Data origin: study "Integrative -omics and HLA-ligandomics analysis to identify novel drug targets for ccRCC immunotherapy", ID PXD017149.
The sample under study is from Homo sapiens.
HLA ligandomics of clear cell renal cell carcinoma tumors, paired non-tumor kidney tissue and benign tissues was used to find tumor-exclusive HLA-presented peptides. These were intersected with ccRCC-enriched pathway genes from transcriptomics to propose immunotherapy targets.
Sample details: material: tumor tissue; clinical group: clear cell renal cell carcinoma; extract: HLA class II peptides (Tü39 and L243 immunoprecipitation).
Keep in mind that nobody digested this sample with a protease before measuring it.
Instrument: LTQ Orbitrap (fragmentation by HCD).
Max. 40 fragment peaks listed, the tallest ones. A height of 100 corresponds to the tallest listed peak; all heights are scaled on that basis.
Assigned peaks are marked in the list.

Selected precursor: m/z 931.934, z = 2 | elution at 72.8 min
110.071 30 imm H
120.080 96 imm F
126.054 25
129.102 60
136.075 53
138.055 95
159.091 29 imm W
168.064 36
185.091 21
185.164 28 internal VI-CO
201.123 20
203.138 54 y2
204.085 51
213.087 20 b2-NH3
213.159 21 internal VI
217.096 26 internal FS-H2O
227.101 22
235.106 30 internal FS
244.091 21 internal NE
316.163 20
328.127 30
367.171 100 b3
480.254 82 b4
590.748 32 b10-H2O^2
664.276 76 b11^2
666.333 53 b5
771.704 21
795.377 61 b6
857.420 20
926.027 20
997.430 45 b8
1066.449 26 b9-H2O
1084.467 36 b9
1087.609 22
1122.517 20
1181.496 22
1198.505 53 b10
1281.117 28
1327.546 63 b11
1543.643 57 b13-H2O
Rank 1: TQHIWESDSNEFSVIA
Probability: 99%
Matched intensity: 64%
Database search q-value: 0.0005